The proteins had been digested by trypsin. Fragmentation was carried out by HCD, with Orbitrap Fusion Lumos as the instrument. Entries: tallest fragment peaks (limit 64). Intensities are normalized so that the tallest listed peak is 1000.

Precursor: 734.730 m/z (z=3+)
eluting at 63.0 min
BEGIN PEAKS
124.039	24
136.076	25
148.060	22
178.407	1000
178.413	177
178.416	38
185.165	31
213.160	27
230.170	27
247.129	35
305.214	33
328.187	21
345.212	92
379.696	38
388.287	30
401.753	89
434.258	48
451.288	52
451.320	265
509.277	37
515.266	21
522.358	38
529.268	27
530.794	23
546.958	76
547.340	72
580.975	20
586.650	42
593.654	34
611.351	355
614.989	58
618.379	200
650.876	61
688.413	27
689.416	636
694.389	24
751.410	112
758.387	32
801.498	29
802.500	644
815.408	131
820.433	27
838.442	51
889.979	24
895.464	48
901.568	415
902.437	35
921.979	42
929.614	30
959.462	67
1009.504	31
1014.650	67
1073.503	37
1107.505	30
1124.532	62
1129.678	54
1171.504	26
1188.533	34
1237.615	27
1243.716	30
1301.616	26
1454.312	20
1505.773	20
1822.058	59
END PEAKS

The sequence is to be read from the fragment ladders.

Precursor record: m/z 734.730 | charge 3+ | neutral mass 2201.168 Da.

Starting from water plus a proton (19.018), the y series reads from the C-terminus:
y1 451.320: +432.302 = K(+304.21)
y2 611.351: +160.031 = C(+57.02)
y3 758.387: +147.036 = M(+15.99)
y4 815.408: +57.021 = G
y5 902.437: +87.029 = S
y6 959.462: +57.025 = G
y7 1073.503: +114.041 = N
y8 1188.533: +115.030 = D
y9 1301.616: +113.083 = L/I
Between the last y ion and the whole peptide (MH+): 900.56 = a gap (residues unknown)

In the b series, reading runs from the N-terminus and begins at a proton (1.007):
b1 434.258: +433.251 = E with the terminal +304.21
b2 547.340: +113.082 = L/I
b3 618.379: +71.039 = A
b4 689.416: +71.037 = A
b5 802.500: +113.084 = L/I
b6 901.568: +99.068 = V
b7 1014.650: +113.082 = L/I
b8 1129.678: +115.028 = D
b9 1243.716: +114.038 = N

The peptide comes out as [+304.2071]-EIAALVIDNGSGM[+15.9949]C[+57.0215]K[+304.2071], calculated mass 2201.168 Da. Caveat: nothing in these steps tells L from I.

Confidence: 99%
Marked peaks: [(451.320, "y1 +K[+304.2071]"), (611.351, "y2 +C[+57.0215]"), (758.387, "y3 +M[+15.9949]"), (379.696, "y3^2+"), (815.408, "y4 +G"), (902.437, "y5 +S"), (959.462, "y6 +G"), (1073.503, "y7 +N"), (1188.533, "y8 +D"), (1301.616, "y9 +I"), (434.258, "b1 +[+304.2071]-E"), (547.340, "b2 +I"), (618.379, "b3 +A"), (689.416, "b4 +A"), (802.500, "b5 +L"), (901.568, "b6 +V"), (1014.650, "b7 +I"), (1129.678, "b8 +D"), (1243.716, "b9 +N"), (694.389, "y3-64"), (751.410, "y4-64"), (838.442, "y5-64"), (895.464, "y6-64"), (1009.504, "y7-64"), (1124.532, "y8-64"), (1171.504, "y8-17"), (1237.615, "y9-64"), (185.165, "LV-28 internal"), (213.160, "LV internal"), (328.187, "VID internal"), (305.214, "intact tag")]